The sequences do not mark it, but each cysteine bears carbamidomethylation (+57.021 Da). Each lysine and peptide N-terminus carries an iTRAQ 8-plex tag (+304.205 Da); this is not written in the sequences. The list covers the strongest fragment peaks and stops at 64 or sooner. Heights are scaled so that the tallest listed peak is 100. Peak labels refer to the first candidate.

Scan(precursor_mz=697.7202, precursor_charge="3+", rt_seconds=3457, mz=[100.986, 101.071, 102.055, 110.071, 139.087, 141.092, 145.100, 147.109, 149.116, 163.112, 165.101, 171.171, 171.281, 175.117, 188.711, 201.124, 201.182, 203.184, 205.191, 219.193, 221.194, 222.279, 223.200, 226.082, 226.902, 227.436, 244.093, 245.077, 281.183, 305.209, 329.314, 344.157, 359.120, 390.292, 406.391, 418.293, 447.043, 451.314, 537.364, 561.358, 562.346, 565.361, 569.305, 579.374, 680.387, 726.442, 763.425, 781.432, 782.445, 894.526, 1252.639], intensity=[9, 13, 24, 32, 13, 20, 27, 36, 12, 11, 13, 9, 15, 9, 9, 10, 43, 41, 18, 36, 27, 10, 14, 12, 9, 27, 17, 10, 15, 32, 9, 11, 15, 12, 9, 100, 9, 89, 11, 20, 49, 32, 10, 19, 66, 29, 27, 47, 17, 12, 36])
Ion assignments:
418.293 → b1
451.314 → y1
680.387 → b3
562.346 → y2-17
781.432 → b4
1252.639 → b8
565.361 → b2
305.209 → whole tag
726.442 → y3
763.425 → b4-18
102.055 → imm. E
561.358 → y2-18
579.374 → y2
244.093 → int NE
359.120 → int NED
101.071 → imm. Q
390.292 → a1
226.082 → int NE-18
894.526 → b5
537.364 → a2
245.077 → int ED
Leading candidate: LFDTLNEDLFQK
Confidence: high
PTMs: only the fixed ones | Chemical formula: C82[13C]14H151N21[15N]2O28 | Calculated monoisotopic mass: 2090.1509 Da | Precursor mass error: -5.8 ppm | Backbone bonds with an ion: 9 of 11 | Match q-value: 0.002

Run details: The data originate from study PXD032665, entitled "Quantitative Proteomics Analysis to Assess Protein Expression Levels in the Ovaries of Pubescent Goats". The biological source of the sample is Capra hircus. Sample conditions: strain: Anhui white goat; material: ovary; itraq mix: prepubertal and pubertal ovaries. Peptides were generated by digestion with trypsin. Analysis was carried out on Q Exactive HF.